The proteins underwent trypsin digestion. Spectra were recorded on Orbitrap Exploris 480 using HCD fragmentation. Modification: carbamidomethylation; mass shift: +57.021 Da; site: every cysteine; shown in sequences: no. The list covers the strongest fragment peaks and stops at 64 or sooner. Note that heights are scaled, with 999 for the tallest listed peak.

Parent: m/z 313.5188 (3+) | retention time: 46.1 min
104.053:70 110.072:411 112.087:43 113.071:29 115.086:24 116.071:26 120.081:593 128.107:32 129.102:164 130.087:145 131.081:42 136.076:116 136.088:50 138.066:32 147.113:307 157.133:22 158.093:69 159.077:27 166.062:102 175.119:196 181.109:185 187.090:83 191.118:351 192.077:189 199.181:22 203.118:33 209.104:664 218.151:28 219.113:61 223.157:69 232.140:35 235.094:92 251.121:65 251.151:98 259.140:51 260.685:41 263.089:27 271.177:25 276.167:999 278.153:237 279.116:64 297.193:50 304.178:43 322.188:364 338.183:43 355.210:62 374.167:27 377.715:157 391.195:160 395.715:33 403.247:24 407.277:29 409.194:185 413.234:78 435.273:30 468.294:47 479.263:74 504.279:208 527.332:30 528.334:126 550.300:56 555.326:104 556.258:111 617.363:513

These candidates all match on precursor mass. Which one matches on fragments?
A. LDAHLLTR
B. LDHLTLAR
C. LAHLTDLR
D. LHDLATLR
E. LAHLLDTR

E, which is LAHLLDTR. Per candidate, the matched b and y ions number 5 for A, 3 for B, 7 for C, 5 for D and 9 for E.

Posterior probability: 99%
Fragment ions: imm. H at 110.07 | imm. R-NH3 at 112.09 | a2 at 157.13 | y1-NH3 at 158.09 | y1 at 175.12 | y2-NH3 at 259.14 | y2 at 276.17 | b3-H2O at 304.18 | b3 at 322.19 | y3-NH3 at 374.17 | y6++ at 377.72 | y3 at 391.20 | a4 at 407.28 | y7++ at 413.23 | b4 at 435.27 | internal-HLLD at 479.26 | y4 at 504.28 | y5 at 617.36